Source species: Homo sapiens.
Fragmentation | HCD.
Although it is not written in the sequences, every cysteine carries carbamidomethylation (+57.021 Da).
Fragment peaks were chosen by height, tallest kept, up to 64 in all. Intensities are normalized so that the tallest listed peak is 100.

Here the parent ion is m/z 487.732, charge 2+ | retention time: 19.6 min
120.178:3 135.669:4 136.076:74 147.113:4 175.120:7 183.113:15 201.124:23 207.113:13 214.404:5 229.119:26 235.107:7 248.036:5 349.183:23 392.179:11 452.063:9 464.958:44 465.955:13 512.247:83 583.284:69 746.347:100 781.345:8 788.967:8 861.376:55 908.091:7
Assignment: LDYAYSSR
How sure: 0.99
Alternatives: n/a
PTMs: none
Theoretical neutral mass: 973.4505 Da
Backbone bonds with an ion: 6 of 7
From protein: Ectoderm-neural cortex protein 1 (ENC1, O14682)
Residues whose order the peaks leave open: none
Peak annotations: 136.076 = imm Y; 175.120 = y1; 201.124 = a2; 207.113 = int(YA-CO); 229.119 = b2; 235.107 = int(YA); 349.183 = y3; 392.179 = b3; 512.247 = y4; 583.284 = y5; 746.347 = y6; 861.376 = y7